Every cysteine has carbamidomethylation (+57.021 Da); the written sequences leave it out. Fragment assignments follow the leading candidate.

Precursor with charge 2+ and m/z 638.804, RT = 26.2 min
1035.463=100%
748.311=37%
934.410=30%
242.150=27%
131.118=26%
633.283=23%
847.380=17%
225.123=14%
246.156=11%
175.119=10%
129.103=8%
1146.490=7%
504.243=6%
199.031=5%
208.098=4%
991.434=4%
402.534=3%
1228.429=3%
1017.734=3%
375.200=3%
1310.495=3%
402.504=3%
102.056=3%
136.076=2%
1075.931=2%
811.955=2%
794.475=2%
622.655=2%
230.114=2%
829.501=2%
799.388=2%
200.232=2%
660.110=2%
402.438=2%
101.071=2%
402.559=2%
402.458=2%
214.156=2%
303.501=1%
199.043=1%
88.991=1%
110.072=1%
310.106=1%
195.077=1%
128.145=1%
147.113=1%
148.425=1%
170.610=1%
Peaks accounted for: 101.07 [imm Q] | 102.06 [imm E] | 175.12 [y(1)] | 214.16 [a(2)] | 225.12 [b(2)-NH3] | 230.11 [internal QT] | 242.15 [b(2)] | 246.16 [y(2)] | 375.20 [y(3)] | 504.24 [y(4)] | 633.28 [y(5)] | 748.31 [y(6)] | 847.38 [y(7)] | 934.41 [y(8)] | 1035.46 [y(9)] | 1146.49 [y(10)-NH3]
Plausible peptides:
  LQTSVDEEEAR (prob. 99%)
Elemental formula: C51H85N15O23; Calculated monoisotopic mass: 1275.5943 Da; Backbone bonds with an ion: 9 of 10; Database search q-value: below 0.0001; Protein: TMF_TATA_bd domain-containing protein (A0A3Q0KU06); Protein positions: 761-771; Protein's organism: Schistosoma mansoni; Neutral mass: 1275.593 Da

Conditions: The sample derives from Schistosoma mansoni. Cleaved with trypsin.